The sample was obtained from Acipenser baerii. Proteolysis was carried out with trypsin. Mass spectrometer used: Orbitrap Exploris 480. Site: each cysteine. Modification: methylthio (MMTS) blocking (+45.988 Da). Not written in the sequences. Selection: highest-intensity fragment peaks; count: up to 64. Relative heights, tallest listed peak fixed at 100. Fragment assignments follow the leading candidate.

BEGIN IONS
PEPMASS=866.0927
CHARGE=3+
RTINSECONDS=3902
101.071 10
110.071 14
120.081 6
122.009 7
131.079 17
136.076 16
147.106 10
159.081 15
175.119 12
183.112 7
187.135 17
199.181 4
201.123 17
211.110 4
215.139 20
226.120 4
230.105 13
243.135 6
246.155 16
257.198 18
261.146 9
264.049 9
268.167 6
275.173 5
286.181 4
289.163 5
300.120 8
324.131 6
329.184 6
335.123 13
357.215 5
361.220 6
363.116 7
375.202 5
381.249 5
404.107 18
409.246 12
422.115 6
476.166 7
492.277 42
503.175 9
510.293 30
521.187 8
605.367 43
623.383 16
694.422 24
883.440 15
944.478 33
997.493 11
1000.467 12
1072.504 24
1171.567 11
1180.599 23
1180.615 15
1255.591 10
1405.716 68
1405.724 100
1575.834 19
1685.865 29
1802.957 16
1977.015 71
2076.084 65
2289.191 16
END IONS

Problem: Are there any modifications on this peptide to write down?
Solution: No, none.

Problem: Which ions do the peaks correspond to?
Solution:
- 101.071: Q immonium
- 110.071: H immonium
- 131.079: a2
- 175.119: y1
- 226.120: int. PQ
- 246.155: y2
- 264.049: int. CGG
- 268.167: int. GLP
- 363.116: int. CGGV
- 375.202: y3
- 404.107: b5-H2O
- 422.115: b5
- 503.175: b6-H2O
- 521.187: b6
- 944.478: y8
- 1180.599: y10
- 1405.716: y12
- 1575.834: y14
- 1685.865: y15-H2O
- 1802.957: y16
- 1977.015: y18
- 2076.084: y19
- 2289.191: y22

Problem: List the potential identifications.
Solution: SACGGVVSSVQGLPQHVQEQLAEAR
Confidence in the match: 99%

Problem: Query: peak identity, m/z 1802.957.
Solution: The peak at m/z 1802.957 is assigned to y16, which represents the last 16 residues (VQGLPQHVQEQLAEAR), charge 1+.

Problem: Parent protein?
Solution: Perilipin (EOD39_15891, A0A444V758, Acipenser ruthenus), residues 238 to 262.